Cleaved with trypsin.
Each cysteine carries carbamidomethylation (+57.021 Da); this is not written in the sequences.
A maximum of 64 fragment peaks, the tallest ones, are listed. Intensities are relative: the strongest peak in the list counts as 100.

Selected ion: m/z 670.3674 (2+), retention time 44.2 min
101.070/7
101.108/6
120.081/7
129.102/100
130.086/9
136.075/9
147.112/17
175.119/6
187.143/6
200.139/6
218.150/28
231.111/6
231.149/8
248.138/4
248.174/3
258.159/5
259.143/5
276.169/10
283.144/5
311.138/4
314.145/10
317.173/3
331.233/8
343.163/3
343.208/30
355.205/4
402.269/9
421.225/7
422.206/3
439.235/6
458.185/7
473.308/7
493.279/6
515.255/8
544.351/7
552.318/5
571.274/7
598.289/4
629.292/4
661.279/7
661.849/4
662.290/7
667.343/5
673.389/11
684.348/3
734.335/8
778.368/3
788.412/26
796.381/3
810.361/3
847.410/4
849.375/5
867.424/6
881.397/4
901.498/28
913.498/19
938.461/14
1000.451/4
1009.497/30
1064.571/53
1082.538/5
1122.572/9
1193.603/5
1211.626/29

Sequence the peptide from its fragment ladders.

The precursor, m/z 670.3674 with charge state 2+, has neutral mass 1338.720 Da.

The y ions, taken from the C-terminus, build up from water plus a proton (19.018):
y1 147.112: +128.094 = K
y2 218.150: +71.038 = A
y3 331.233: +113.083 = L/I
y4 402.269: +71.036 = A
y5 473.308: +71.039 = A
y6 544.351: +71.043 = A
y7 673.389: +129.038 = E
y8 788.412: +115.023 = D
y9 901.498: +113.086 = L/I
y10 1064.571: +163.073 = Y
y11 1211.626: +147.055 = F
Mass difference, last y ion to MH+: 128.10 = K

The b-ion series, read from the N-terminus, with a start of 1.007 (one proton):
b2 276.169: +275.162 = a gap, perhaps F + K
b3 439.235: +163.066 = Y
b4 552.318: +113.083 = L/I
b5 667.343: +115.025 = D
b6 796.381: +129.038 = E
b7 867.424: +71.043 = A
b8 938.461: +71.037 = A
b9 1009.497: +71.036 = A
b10 1122.572: +113.075 = L/I
Delta mass, final b ion to full peptide (MH+ minus water): 199.14 = a gap, perhaps A + K

Record: peptide KFYLDEAAAIAK, matched; mass 1338.718 Da, calculated. The masses do not tell L from I, so that choice is not read from the ladders.

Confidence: confident, 99%
Fragment matches: [(101.108, "a1"), (120.081, "immonium F"), (129.102, "y1-H2O"), (130.086, "y1-NH3"), (136.075, "immonium Y"), (147.112, "y1"), (200.139, "y2-H2O"), (218.150, "y2"), (248.174, "a2"), (258.159, "b2-H2O"), (259.143, "b2-NH3"), (276.169, "b2"), (283.144, "int(FY-CO)"), (311.138, "int(FY)"), (331.233, "y3"), (343.163, "int(EAAA)"), (402.269, "y4"), (421.225, "b3-H2O"), (422.206, "b3-NH3"), (439.235, "b3"), (473.308, "y5"), (544.351, "y6"), (552.318, "b4"), (661.849, "precursor-NH3++"), (667.343, "b5"), (673.389, "y7"), (778.368, "b6-H2O"), (788.412, "y8"), (796.381, "b6"), (867.424, "b7"), (901.498, "y9"), (938.461, "b8"), (1009.497, "b9"), (1064.571, "y10"), (1122.572, "b10"), (1211.626, "y11")]